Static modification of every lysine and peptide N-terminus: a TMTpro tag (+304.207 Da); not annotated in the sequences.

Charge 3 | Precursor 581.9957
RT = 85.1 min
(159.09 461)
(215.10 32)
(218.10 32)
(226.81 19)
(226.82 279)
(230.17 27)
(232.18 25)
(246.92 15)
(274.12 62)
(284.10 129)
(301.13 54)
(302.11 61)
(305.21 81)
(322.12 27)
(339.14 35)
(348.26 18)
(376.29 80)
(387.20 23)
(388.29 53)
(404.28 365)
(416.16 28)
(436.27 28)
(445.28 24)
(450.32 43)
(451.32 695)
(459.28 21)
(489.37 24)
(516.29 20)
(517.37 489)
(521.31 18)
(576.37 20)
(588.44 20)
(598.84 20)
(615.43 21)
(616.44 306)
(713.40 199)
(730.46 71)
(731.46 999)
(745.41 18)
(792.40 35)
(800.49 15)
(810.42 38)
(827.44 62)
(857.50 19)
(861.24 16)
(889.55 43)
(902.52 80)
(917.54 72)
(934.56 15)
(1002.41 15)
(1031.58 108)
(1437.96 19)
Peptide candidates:
- VIVDWNMMK, very strong, 99%
Molecular formula: C67[13C]14H132N14[15N]4O19S2 | Mass error: -3.2 ppm | Matched intensity: 78% | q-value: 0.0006 | Protein: Putative regulatory protein (Bd2879, Q6MJA2) | Position in protein: 152-160 | Residues whose order the peaks leave open: none
Peak labels: 731.46: b4, 451.32: y1, 517.37: b2, 159.09: imm W, 404.28: b1, 616.44: b3, 713.40: y3, 1031.58: b6, 305.21: cleaved tag, 376.29: a1, 917.54: b5, 274.12: int DW-CO, 827.44: y4, 302.11: int DW, 301.13: int WN, 889.55: a5, 810.42: y4-NH3, 215.10: int VD, 416.16: int DWN, 489.37: a2, 588.44: a3

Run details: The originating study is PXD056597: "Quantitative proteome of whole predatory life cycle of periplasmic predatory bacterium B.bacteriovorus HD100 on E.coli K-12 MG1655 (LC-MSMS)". The sample was obtained from Bdellovibrio bacteriovorus HD100. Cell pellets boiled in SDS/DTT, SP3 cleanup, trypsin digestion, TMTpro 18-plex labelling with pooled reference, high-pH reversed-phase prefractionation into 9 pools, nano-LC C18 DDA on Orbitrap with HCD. Experimental condition: strain: HD100 and K-12 MG1655; material: cell pellet; genotype: wild type; medium: Ca/HEPES buffer. Proteolytic enzyme: trypsin. MS/MS acquired on Orbitrap Fusion Lumos.